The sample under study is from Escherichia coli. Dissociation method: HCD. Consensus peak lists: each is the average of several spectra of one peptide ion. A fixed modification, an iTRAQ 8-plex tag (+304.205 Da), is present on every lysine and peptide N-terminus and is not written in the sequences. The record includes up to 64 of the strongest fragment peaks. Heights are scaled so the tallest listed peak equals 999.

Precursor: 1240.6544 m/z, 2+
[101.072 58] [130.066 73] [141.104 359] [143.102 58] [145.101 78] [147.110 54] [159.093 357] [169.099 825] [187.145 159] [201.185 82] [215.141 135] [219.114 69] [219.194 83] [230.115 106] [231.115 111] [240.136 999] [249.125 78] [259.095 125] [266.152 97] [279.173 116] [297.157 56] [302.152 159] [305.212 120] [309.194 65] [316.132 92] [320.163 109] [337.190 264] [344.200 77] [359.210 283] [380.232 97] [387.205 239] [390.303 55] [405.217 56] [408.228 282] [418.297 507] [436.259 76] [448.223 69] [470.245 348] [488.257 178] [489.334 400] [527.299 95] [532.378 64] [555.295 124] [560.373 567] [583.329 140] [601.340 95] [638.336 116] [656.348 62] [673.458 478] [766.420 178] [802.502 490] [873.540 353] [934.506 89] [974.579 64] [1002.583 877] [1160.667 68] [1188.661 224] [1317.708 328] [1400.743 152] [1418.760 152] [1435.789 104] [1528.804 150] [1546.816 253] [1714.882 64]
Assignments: 279.173 = y2, 527.299 = y4, 766.420 = y7, 934.506 = y9, 418.297 = b1, 489.334 = b2, 560.373 = b3, 673.458 = b4, 802.502 = b5, 873.540 = b6, 1002.583 = b7, 1188.661 = b8, 1317.708 = b9, 1418.760 = b10, 1546.816 = b11, 1714.882 = b13, 1400.743 = b10-H2O, 1528.804 = b11-H2O, 390.303 = a1, 532.378 = a3, 974.579 = a7, 1160.667 = a8, 141.104 = PA-CO internal, 169.099 = PA internal, 187.145 = TL-CO internal, 215.141 = TL internal, 219.114 = AF internal, 230.115 = TQ internal, 231.115 = FT-H2O internal, 240.136 = APA internal, 249.125 = FT internal, 266.152 = PAP internal, 297.157 = QPA internal, 302.152 = AFT-H2O internal, 316.132 = EW internal, 320.163 = AFT internal, 337.190 = PAPA internal, 387.205 = PAAF internal, 408.228 = PAPAA internal, 488.257 = PAAFT internal, 555.295 = PAPAAF internal, 601.340 = PAAFTL internal, 101.072 = immonium Q, 159.093 = immonium W, 305.212 = intact tag
Best candidate: LAAIEAEWETQPAPAAFTLF 99%
Chemical formula: C110[13C]7H174N25[15N]O33; Bonds covered: 14 of 19; Organism: Escherichia coli; Order not shown by the fragments: P12-A13, P14-A16, F17-T18, L19-F20